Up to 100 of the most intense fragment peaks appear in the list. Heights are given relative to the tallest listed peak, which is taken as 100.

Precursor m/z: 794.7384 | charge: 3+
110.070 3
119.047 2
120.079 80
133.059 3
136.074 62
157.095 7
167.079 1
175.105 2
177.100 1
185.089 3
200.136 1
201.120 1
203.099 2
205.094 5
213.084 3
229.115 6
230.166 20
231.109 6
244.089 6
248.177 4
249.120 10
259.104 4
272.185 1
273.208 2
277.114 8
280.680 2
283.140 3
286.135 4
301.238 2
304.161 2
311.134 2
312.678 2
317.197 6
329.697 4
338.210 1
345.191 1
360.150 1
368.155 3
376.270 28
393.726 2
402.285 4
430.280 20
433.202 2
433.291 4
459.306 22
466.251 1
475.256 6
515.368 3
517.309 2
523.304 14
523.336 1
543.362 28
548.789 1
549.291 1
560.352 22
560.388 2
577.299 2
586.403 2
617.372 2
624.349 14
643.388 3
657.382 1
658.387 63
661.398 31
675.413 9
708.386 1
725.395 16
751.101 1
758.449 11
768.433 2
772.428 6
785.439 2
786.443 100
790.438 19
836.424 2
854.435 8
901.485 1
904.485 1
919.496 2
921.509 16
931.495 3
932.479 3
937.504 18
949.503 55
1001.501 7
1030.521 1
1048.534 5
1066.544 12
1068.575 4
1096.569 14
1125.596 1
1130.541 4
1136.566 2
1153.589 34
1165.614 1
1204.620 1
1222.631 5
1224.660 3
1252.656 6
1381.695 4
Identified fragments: y1 376.270 | y2 523.304 | y3 624.349 | y3 2+ 312.678 | y4 725.395 | y5 854.435 | y6 1001.501 | y7 1130.541 | b1 317.197 | b2 430.280 | b3 543.362 | b4 658.387 | b5 786.443 | b6 949.503 | b7 1096.569 | b8 1153.589 | b9 1252.656 | b10 1381.695 | y2-CH4SO 459.306 | y3-CH4SO 560.352 | y3-CH4SO 2+ 280.680 | y3-NH3 2+ 304.161 | y4-CH4SO 661.398 | y5-CH4SO 790.438 | y5-H2O 836.424 | y6-CH4SO 937.504 | y7-CH4SO 1066.544 | y8-CH4SO 1165.614 | y9-CH4SO 1222.631 | b5-H2O 768.433 | b6-H2O 931.495 | b6-NH3 932.479 | b8-NH3 1136.566 | a2 402.285 | a3 515.368 | a5 758.449 | a6 921.509 | a7 1068.575 | a8 1125.596 | a9 1224.660 | int. GV 157.095 | int. TT-CO 175.105 | int. FG-CO 177.100 | int. TT-H2O 185.089 | int. ID-CO 201.120 | int. TT 203.099 | int. FG 205.094 | int. ID 229.115 | int. DQ 244.089 | int. EF-CO 249.120 | int. EF-H2O 259.104 | int. EF 277.114 | int. YF-CO 283.140 | int. GVE 286.135 | int. YF 311.134 | int. YFG 368.155 | int. FGVE 433.202 | imm. F 120.079 | imm. Y 136.074 | intact tag 230.166
Rank 1: (+229.16)-SLIDQYFGVEFETTM(+15.99)K(+229.16)
Reliability: confident
Mods: a TMT 6/10/11-plex tag on the N-terminus, oxidation on M15 and a TMT 6/10/11-plex tag on K16 | Formula: C103[13C]8H170N20[15N]2O33S | Monoisotopic mass: 2381.2230 Da | Precursor error: -12.4 ppm | Cleavages seen: 15 of 15 | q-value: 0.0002 | Precursor neutral mass: 2381.193 Da | Order not fixed by the main ion series: none

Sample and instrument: The sample was taken from Mus musculus. Recorded for this sample: run type: fraction series; material: striatum; mixed conditions: vehicle + L-dopa and sitagliptin + L-dopa; fraction: fraction 09. The proteins underwent trypsin digestion. Instrument: Orbitrap Exploris 240; fragmentation: HCD.